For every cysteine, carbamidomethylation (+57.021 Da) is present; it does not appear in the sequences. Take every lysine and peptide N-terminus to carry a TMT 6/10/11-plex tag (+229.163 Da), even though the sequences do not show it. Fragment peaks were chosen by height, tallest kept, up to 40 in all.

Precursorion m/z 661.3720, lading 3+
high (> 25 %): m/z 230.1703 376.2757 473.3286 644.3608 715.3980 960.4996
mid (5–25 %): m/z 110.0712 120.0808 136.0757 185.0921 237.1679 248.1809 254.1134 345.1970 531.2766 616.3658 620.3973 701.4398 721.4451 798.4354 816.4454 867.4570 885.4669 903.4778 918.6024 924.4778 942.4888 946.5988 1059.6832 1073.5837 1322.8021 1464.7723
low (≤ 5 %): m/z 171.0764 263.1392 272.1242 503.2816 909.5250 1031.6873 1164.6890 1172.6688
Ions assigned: y1 +K = 376.2757, y2 +P = 473.3286, y2++ = 237.1679, y3 +F = 620.3973, y4 +T = 721.4451, y6 +ST = 909.5250, b1 +D = 345.1970, b2 +W = 531.2766, b3 +I = 644.3608, b4 +A = 715.3980, b5 +T = 816.4454, b6 +S = 903.4778, b7 +G = 960.4996, b8 +I = 1073.5837, b5-H2O = 798.4354, b6-H2O = 885.4669, b7-H2O = 942.4888, a2 = 503.2816, a3 = 616.3658, immonium F = 120.0808, tag ion = 230.1703
Best candidate: DWIATSGISTTFPK
ID confidence: 99%
Modifications: only the fixed ones
Mass error: +0.8 ppm
Intensity explained: 78%
Taxon: Homo sapiens
Measured neutral mass: 1981.094 Da
Stretches of unproven order: S9-T10

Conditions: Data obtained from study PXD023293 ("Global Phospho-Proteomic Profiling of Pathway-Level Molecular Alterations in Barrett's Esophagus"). Derived from Homo sapiens. Recorded for this sample: material: esophageal biopsy; multiplexed: Barrett's esophagus, paired adjacent normal and non-Barrett's control biopsies. The protease here was trypsin. Instrument: Q Exactive HF-X. Note that fragments of known charge are reported as if singly charged.